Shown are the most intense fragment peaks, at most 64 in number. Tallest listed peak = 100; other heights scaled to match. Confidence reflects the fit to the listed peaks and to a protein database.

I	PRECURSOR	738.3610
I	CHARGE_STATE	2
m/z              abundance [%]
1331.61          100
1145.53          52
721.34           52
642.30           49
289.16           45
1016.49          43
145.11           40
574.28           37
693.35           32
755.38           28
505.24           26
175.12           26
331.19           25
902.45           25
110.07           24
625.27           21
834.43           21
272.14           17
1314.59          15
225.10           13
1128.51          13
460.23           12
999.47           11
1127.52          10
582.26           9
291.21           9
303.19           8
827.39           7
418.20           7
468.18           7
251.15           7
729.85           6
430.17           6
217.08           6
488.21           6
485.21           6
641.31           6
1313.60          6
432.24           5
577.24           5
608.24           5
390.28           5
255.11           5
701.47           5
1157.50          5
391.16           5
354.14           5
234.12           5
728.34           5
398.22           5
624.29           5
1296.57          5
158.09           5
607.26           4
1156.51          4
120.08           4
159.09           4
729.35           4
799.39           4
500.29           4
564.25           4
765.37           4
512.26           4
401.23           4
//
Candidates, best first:
  (+144.10)-WENFIHSENR (near certain)
Modified residues: an iTRAQ 4-plex tag on the N-terminus
Chemical formula: C63[13C]3H94N19[15N]O19
Mass error: -0.0 ppm
Order not shown by the fragments: none
What each peak is:
- y(9), 1145.53
- b(4), 721.34
- y(5), 642.30
- y(2), 289.16
- y(8), 1016.49
- whole tag, 145.11
- b(3), 574.28
- a(4), 693.35
- y(6), 755.38
- y(4), 505.24
- y(1), 175.12
- b(1), 331.19
- y(7), 902.45
- immonium H, 110.07
- y(5)-NH3, 625.27
- b(5), 834.43
- y(2)-NH3, 272.14
- internal HS, 225.10
- y(9)-NH3, 1128.51
- b(2), 460.23
- y(8)-NH3, 999.47
- y(9)-H2O, 1127.52
- a(1), 303.19
- y(3), 418.20
- internal HSEN, 468.18
- internal IH, 251.15
- prec-NH3++, 729.85
- internal SE, 217.08
- y(4)-NH3, 488.21
- a(2), 432.24
- internal ENF, 391.16
- internal HSE, 354.14
- internal FIH, 398.22
- y(5)-H2O, 624.29
- y(1)-NH3, 158.09
- immonium F, 120.08
- immonium W, 159.09
- prec-H2O++, 729.35
- internal NFIH, 512.26

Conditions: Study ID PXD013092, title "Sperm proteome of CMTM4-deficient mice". Source organism: Mus musculus. The sample: material: sperm; itraq mix: Cmtm4 knockout and wild type. Enzymatic digestion was performed using trypsin. The measurements were made on Q Exactive.